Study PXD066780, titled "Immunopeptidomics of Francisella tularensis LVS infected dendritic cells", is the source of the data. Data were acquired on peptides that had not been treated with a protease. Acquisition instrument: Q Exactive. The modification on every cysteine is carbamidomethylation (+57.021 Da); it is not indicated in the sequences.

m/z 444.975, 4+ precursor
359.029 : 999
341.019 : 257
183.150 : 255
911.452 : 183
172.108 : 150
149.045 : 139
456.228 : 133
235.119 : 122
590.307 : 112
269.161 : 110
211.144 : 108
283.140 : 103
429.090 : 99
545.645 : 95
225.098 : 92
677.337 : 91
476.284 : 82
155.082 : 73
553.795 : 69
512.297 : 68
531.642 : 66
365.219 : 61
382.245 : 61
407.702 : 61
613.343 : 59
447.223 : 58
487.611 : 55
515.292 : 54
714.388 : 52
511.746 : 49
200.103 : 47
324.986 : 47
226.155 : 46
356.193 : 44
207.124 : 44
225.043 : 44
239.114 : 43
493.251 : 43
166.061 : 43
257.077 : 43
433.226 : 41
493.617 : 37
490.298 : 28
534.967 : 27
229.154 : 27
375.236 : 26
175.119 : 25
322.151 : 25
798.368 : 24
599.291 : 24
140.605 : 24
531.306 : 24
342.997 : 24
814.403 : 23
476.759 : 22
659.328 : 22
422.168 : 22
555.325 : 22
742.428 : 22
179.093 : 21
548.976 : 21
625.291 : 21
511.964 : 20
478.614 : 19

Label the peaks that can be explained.
- 269.161: y2
- 356.193: y3
- 493.251: y4
- 590.307: y5
- 677.337: y6
- 814.403: y7
- 407.702: y7++
- 911.452: y8
- 456.228: y8++
- 599.291: y11++
- 211.144: b2
- 365.219: b4
- 659.328: y6-H2O
- 447.223: y8-H2O++
- 511.746: y9-NH3++
- 183.150: a2
- 283.140: int. PGQ
- 322.151: int. PHS

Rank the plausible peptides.
PLPGQSSAQPHSPHSHL
Conf.: near certain, 99%

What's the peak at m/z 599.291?
What appears at m/z 599.291 is y11++, namely the last 11 residues (SAQPHSPHSHL), charge 2+.